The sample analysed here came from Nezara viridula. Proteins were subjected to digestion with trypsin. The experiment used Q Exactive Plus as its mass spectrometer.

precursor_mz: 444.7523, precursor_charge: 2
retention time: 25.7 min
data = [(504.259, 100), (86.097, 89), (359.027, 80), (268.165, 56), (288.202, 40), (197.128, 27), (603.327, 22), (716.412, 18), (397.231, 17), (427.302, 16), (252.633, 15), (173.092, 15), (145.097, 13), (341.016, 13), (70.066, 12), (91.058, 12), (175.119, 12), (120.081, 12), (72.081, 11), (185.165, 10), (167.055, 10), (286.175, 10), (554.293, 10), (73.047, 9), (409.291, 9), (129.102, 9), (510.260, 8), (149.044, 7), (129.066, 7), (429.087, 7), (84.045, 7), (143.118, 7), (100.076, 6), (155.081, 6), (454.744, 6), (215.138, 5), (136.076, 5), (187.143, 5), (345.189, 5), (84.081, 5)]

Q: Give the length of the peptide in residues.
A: Number of residues: 8.

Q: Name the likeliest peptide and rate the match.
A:
  ATLVPTMR, probable

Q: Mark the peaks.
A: Imm-P at 70.066; Imm-V at 72.081; Imm-L/I at 86.097; a2 at 145.097; b2-18 at 155.081; b2 at 173.092; y1 at 175.119; TL-28 internal at 187.143; VP internal at 197.128; TL internal at 215.138; y4^2 at 252.633; b3-18 at 268.165; b3 at 286.175; y4 at 504.259; y5 at 603.327; y6 at 716.412

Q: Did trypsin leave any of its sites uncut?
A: None.

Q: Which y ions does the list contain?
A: y1, y4, y5 and y6.

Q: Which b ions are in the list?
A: b2 and b3.